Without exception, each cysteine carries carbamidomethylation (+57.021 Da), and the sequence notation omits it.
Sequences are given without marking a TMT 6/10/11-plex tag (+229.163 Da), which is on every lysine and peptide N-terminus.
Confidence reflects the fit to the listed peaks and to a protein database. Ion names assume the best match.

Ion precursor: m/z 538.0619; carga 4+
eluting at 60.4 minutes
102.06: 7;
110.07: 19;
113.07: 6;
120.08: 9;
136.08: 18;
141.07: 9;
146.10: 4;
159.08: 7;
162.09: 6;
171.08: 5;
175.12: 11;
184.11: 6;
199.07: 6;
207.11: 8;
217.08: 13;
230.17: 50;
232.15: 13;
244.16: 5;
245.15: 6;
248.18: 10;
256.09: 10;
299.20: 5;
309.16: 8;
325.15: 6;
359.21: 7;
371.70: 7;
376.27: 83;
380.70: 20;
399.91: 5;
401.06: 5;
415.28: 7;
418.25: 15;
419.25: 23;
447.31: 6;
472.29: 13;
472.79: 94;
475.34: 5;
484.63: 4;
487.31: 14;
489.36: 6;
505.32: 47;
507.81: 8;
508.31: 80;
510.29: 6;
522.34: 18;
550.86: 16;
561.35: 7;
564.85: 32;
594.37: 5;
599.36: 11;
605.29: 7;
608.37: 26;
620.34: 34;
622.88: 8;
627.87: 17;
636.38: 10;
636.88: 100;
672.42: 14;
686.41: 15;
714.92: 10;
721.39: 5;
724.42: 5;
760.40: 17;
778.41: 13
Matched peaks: b8^2+ (636.88) | b4^2+ (472.79) | y1 (376.27) | b5^2+ (508.31) | tag ion (230.17) | y2 (505.32) | y3 (620.34) | b6^2+ (564.85) | b7^2+ (608.37) | y5-18^2+ (380.70) | b8-18^2+ (627.87) | y5-18 (760.40) | b9^2+ (686.41) | y2-18 (487.31) | y5 (778.41) | TD internal (217.08) | b2 (472.29) | b7-18^2+ (599.36) | b10^2+ (714.92) | GT-18 internal (141.07) | GT internal (159.08) | b3^2+ (415.28) | immonium E (102.06) | b1 (359.21) | TD-18 internal (199.07) | y2-18^2+ (244.16) | y4 (721.39)
Best candidate: EIKDAISGVGTDEK - 0.99
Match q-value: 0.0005

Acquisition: Taxonomy: Mus musculus. Proteins were subjected to digestion with trypsin. Which instrument and fragmentation? Q Exactive Plus and HCD.